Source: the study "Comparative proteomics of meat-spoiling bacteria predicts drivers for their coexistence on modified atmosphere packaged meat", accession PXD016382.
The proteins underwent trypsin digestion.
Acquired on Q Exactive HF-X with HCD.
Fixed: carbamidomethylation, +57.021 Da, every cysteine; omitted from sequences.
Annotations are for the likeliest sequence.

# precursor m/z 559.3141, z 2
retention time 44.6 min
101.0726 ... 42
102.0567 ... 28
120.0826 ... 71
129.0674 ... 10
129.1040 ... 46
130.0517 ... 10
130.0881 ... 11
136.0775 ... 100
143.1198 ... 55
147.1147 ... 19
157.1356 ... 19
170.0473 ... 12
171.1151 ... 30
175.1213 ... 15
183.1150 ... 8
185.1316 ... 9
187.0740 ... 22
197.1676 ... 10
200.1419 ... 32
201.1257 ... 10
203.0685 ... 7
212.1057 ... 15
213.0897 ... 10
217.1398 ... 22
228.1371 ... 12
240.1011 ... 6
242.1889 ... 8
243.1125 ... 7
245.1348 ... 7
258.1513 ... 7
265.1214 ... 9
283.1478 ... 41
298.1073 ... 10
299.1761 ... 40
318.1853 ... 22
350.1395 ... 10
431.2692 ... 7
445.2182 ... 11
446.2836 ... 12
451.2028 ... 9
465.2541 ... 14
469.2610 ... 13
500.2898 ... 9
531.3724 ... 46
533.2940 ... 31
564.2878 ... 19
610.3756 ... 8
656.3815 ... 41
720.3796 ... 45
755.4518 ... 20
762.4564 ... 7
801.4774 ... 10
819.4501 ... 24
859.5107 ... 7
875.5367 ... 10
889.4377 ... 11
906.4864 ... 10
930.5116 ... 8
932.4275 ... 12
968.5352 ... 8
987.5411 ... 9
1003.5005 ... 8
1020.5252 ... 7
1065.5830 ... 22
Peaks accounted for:
y(1) +R: 175.1213
y(3) +EM(ox): 451.2028
y(4) +L: 564.2878
y(6) +GV: 720.3796
y(7) +V: 819.4501
b(2) +GL: 171.1151
b(3) +Q: 299.1761
y(4)-CH4SO: 500.2898
y(6)-CH4SO: 656.3815
y(7)-CH4SO: 755.4518
y(8)-H2O++: 465.2541
a(2): 143.1198
imm. Q: 101.0726
imm. E: 102.0567
Match: GLQVGVLEM(ox)R (confidence 99%)
Modifications: oxidation on M9
Chemical formula: C47H84N14O15S
Monoisotopic mass: 1116.5961 Da
Share of listed intensity explained: 32%
Bonds covered: 6 of 9
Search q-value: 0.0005
From protein: Alpha-glycerophosphate oxidase (RAK27_15370, A0AAW9JXK7)
Position in protein: 43-52
Protein's organism: Carnobacterium maltaromaticum
Observed mass: 1116.614 Da